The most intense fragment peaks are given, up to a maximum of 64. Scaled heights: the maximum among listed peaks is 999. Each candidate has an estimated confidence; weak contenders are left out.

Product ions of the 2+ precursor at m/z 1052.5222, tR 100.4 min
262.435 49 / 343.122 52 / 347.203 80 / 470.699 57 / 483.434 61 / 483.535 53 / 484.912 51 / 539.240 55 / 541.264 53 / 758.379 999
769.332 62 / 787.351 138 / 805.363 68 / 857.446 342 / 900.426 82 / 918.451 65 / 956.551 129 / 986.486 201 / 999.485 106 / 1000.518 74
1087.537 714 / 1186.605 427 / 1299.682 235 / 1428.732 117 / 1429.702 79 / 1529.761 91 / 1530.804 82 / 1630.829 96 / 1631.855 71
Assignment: TDGSITTELVTEVPAQDTAR, probability 0.99
PTMs: none
Molecular formula: C87H146N24O36
Matched intensity: 76%
Protein: 5'-nucleotidase, C-terminal domain protein (CLOSTASPAR_00285, C0CTI7)
Location: 289-308
Ion assignments:
758.379 y7
1087.537 y10
1186.605 y11
857.446 y8
1299.682 y12
986.486 y9
787.351 b8-H2O
1428.732 y13
1630.829 y15
900.426 b9-H2O
347.203 y3
805.363 b8
343.122 b4-H2O

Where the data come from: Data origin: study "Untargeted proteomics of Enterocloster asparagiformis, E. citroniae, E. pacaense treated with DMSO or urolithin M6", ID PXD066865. The digest was prepared with trypsin. Measurements were performed with Orbitrap Fusion as the instrument.